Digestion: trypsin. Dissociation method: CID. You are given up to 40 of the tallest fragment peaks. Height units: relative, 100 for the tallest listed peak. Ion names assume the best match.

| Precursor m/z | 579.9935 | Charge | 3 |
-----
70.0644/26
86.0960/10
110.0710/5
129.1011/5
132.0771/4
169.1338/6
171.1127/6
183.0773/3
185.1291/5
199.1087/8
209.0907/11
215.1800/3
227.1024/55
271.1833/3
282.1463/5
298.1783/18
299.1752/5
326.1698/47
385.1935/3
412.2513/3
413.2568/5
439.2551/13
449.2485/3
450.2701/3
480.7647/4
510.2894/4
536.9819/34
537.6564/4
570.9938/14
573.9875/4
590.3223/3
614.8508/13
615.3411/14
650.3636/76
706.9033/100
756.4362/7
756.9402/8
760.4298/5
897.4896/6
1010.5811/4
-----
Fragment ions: 590.3223: y5, 760.4298: y7, 897.4896: y8, 449.2485: y8²⁺, 1010.5811: y9, 650.3636: y12²⁺, 706.9033: y13²⁺, 756.4362: y14²⁺, 536.9819: y15³⁺, 227.1024: b2, 326.1698: b3, 439.2551: b4, 510.2894: b5, 129.1011: y1-H2O, 209.0907: b2-H2O, 480.7647: b9-H2O²⁺, 199.1087: a2, 298.1783: a3, 573.9875: prec-H2O³⁺, 171.1127: internal-GI, 185.1291: internal-LA, 70.0644: Imm-P, 86.0960: Imm-L/I, 110.0710: Imm-H, 756.9402: y14²⁺ 13C
ID: (fo)-TPVLAAFLHGISNNKK
Certainty: 0.90
Chemical formula: C79H128N22O22
Monoisotopic mass: 1736.9574 Da
Mass error: +0.8 ppm
Share of listed intensity explained: 84%
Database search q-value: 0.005
Measured neutral mass: 1736.959 Da